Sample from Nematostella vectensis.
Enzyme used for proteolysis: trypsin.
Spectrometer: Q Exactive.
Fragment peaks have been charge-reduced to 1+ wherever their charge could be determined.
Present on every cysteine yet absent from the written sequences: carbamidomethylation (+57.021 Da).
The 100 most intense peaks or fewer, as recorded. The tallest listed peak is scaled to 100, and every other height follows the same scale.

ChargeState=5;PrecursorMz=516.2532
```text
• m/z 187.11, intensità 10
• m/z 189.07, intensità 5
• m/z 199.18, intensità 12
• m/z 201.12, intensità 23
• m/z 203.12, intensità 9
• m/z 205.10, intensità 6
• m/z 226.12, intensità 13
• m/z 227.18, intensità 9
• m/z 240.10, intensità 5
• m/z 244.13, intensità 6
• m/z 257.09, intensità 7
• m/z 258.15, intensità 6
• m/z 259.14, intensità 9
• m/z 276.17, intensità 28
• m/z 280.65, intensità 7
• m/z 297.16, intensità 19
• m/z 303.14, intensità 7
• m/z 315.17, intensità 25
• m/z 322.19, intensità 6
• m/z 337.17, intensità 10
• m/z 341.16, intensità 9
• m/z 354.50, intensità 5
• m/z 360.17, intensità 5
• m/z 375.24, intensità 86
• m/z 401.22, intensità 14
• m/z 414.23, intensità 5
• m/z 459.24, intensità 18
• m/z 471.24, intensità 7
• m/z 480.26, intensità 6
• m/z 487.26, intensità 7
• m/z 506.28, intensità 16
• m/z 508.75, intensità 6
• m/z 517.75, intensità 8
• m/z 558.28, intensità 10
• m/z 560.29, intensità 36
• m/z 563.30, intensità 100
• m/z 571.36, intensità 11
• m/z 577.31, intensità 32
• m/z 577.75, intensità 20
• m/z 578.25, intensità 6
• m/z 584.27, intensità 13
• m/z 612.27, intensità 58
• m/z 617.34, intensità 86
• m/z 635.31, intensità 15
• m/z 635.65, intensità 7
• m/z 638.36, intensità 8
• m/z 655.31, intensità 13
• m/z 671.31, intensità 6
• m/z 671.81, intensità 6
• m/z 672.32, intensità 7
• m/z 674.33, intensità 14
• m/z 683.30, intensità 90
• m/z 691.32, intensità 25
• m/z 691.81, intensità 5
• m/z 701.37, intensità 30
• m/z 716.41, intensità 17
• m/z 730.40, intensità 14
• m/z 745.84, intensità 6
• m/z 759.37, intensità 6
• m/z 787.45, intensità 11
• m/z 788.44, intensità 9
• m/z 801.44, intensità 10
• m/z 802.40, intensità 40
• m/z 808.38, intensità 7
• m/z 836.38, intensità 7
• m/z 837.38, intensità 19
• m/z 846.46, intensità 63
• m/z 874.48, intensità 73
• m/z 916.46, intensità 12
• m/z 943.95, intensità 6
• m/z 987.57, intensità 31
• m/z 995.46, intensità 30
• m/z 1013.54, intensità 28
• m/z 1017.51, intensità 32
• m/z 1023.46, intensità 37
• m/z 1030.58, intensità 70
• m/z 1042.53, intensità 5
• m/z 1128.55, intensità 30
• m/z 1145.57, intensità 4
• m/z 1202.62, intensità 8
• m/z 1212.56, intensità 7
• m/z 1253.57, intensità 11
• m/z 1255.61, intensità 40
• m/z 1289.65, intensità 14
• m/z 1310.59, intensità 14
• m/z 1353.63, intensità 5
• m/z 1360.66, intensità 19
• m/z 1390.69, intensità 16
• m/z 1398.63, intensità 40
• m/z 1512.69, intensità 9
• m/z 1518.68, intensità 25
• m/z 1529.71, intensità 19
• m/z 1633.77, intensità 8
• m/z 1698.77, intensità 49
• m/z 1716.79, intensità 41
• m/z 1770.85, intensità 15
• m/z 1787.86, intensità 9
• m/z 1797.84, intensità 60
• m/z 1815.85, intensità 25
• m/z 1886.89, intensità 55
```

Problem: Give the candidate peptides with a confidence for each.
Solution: RCGTHAPGWMVGAHPTVAQGMVTR [secure]

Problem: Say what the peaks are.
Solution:
int. APG	226.12
y2-NH3	259.14
y2	276.17
y6-H2O^2	337.17
int. PGW	341.16
y3	375.24
y4	506.28
y5	563.30
b10^2	577.75
a5	584.27
b5	612.27
a6	655.31
b19^3	672.32
y6-NH3	674.33
b6	683.30
b13^2	691.32
b15^2	808.38
b8	837.38
b18^2	943.95
a9	995.46
b9	1023.46
y10-NH3	1042.53
b11	1253.57
b12	1310.59
b14	1518.68
b16-H2O	1698.77
b16	1716.79
a17	1787.86
b17-H2O	1797.84
b17	1815.85
b18	1886.89

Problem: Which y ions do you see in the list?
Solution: y2, y3, y4 and y5.

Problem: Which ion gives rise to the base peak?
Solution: The ion y5 accounts for m/z 563.30: the last 5 residues (GMVTR), charge 1+.

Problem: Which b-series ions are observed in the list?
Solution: b5, b6, b8, b9, b10, b11, b12, b13, b14, b15, b16, b17, b18 and b19.